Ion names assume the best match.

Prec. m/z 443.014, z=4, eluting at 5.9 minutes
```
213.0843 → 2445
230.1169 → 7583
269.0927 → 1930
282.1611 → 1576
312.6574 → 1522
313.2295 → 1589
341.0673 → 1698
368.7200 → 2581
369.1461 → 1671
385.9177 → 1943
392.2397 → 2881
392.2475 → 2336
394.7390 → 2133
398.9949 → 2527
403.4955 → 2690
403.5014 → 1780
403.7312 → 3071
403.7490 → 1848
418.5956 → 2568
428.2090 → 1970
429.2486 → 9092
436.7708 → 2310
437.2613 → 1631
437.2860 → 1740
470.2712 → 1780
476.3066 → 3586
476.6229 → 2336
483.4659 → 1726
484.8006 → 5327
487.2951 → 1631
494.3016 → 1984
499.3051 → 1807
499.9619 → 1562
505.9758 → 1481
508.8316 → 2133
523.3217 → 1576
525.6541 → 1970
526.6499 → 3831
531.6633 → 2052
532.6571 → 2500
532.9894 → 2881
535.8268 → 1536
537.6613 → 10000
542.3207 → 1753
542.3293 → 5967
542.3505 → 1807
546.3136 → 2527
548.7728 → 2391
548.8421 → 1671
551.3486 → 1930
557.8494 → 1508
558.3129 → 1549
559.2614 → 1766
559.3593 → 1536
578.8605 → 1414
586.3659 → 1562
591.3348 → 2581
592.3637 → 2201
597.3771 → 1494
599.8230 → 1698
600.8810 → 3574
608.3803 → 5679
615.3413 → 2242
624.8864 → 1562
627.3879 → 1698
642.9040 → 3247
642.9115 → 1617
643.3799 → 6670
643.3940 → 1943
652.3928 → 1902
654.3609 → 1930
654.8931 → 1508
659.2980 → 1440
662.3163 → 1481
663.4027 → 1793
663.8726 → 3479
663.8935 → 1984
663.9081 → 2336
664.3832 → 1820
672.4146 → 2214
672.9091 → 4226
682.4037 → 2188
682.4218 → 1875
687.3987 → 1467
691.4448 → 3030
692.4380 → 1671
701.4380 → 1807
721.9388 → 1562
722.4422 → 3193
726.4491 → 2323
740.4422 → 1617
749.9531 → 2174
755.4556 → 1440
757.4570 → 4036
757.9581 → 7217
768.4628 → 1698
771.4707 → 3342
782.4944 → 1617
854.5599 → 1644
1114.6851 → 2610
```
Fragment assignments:
mz,ion
230.1169,y2
429.2486,y4
542.3293,y5
643.3799,y6
771.4707,y7
1114.6851,y10
557.8494,y10++
608.3803,y11++
672.4146,y12++
721.9388,y13++
757.4570,y14++
537.6613,y15+++
403.4955,y15++++
213.0843,y2-NH3
484.8006,y9-H2O++
548.8421,y10-H2O++
663.4027,y12-H2O++
663.8935,y12-NH3++
403.7490,y15++++ 13C
663.9081,y12-H2O++ 13C
757.9581,y14++ 13C
Top candidate: SAPAVQTKSKKTLAKPN (99%)
Chemical formula: C77H137N23O24
Calculated mass: 1768.0207 Da
Share of listed intensity explained: 35%
Bond coverage: 11 of 16
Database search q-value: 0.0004
Protein's organism: Mus musculus

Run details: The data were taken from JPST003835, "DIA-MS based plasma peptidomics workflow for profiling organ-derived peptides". The material is from Mus musculus. Sample details: material: liver; extract: endogenous peptide extract. Enzyme field: none; sample not digested. Instrument of acquisition: timsTOF HT.